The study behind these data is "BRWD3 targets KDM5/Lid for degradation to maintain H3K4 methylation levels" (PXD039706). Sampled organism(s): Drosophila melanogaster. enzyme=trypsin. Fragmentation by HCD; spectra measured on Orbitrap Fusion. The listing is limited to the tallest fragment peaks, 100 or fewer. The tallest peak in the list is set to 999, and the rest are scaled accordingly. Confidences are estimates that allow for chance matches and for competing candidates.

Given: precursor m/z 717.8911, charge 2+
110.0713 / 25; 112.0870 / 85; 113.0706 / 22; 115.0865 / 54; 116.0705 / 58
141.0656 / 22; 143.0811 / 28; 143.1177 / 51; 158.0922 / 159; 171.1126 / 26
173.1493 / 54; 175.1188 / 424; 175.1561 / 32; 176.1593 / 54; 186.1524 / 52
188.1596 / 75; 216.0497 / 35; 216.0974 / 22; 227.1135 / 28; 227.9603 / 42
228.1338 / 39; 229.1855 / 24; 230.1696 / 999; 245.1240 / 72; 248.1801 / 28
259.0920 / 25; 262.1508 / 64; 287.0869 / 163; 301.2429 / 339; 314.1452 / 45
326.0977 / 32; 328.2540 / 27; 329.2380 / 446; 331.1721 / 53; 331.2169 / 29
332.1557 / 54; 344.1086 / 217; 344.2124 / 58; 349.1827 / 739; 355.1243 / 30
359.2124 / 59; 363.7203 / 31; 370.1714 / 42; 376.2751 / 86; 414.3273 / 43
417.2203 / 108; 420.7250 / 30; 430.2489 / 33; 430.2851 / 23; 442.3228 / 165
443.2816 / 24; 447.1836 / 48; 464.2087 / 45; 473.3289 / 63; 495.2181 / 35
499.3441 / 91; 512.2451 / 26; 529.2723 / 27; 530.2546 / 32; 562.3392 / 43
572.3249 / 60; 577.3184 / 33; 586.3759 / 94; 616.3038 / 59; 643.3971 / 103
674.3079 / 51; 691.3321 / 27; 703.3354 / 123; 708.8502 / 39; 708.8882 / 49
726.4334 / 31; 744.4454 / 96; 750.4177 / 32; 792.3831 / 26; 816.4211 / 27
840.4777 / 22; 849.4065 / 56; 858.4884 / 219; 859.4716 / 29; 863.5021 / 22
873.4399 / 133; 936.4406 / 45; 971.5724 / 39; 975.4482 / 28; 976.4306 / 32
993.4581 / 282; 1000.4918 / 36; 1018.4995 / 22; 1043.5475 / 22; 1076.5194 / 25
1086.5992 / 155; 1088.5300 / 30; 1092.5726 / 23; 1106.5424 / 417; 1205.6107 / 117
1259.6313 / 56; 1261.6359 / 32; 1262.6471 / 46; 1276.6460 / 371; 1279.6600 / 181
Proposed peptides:
1. [TMT6plex]-VIGSGTNLDSSR (0.99)
Modified residues: a TMT 6/10/11-plex tag on the N-terminus
Error: -0.0 ppm
Intensity explained: 63%
Residues the ladder does not order: none
Annotated peaks:
112.0870 → immonium R-NH3
143.1177 → IG-CO internal
158.0922 → y1-NH3
171.1126 → IG internal
175.1188 → y1
216.0974 → TN internal
228.1338 → NL internal
230.1696 → tag ion
245.1240 → y2-NH3
262.1508 → y2
301.2429 → a1
329.2380 → b1
331.1721 → y3-H2O
332.1557 → y3-NH3
349.1827 → y3
414.3273 → a2
442.3228 → b2
447.1836 → y4-NH3
464.2087 → y4
499.3441 → b3
586.3759 → b4
643.3971 → b5
674.3079 → y6-NH3
691.3321 → y6
708.8882 → precursor-H2O^2
726.4334 → b6-H2O
744.4454 → b6
792.3831 → y7
840.4777 → b7-H2O
849.4065 → y8
858.4884 → b7
936.4406 → y9
971.5724 → b8
975.4482 → y10-H2O
976.4306 → y10-NH3
993.4581 → y10
1086.5992 → b9
1088.5300 → y11-H2O
1106.5424 → y11